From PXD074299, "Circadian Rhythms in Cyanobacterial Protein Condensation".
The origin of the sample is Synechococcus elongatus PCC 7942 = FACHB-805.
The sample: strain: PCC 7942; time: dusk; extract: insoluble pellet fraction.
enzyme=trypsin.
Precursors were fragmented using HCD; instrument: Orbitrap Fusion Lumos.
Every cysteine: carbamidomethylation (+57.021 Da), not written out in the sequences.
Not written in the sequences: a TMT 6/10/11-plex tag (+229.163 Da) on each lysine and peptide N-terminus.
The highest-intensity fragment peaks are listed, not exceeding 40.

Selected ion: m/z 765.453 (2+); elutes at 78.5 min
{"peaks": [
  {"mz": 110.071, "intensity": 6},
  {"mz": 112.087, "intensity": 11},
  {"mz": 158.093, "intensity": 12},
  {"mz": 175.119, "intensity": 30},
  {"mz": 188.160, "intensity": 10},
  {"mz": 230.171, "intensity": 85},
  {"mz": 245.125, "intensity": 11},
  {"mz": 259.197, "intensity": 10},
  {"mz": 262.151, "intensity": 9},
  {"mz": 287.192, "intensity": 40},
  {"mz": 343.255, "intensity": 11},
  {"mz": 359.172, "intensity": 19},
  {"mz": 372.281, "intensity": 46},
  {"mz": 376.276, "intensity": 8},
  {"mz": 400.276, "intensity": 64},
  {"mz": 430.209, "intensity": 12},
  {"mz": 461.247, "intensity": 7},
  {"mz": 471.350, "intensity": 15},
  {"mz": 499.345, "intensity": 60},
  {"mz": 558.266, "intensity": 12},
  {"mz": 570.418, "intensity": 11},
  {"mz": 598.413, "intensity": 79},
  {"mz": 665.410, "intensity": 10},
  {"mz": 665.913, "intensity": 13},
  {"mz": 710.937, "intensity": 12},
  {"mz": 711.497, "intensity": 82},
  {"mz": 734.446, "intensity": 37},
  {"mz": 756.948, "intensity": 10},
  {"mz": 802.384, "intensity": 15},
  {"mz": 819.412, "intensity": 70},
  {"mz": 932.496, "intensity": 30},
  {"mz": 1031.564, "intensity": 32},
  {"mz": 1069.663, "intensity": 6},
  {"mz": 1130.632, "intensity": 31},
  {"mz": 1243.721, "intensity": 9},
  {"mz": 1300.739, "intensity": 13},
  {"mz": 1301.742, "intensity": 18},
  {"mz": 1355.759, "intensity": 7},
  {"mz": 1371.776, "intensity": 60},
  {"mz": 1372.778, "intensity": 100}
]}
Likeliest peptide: GIVVLPFNAQSR
Chance of being right: 99%
Also possible: nothing close
Chemical formula: C67[13C]4H117N18[15N]O18 | Bonds covered: 8 of 11 | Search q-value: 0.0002 | Protein match: NfeD-like C-terminal domain-containing protein (Synpcc7942_2500, Q31K89) | Taxon: Synechococcus elongatus | Order not fixed by the main ion series: P6-N8, A9-Q10
Peaks accounted for: imm R-17 112.087, y1-17 158.093, y1 175.119, cleaved tag 230.171, y2-17 245.125, a1 259.197, y2 262.151, b1 287.192, int. PFN 359.172, a2 372.281, b2 400.276, int. PFNA 430.209, y4 461.247, a3 471.350, b3 499.345, y5-17 558.266, a4 570.418, b4 598.413, b5 711.497, prec-17^2 756.948, y7-17 802.384, y7 819.412, y8 932.496, y9 1031.564, b8 1069.663, y10 1130.632, y11 1243.721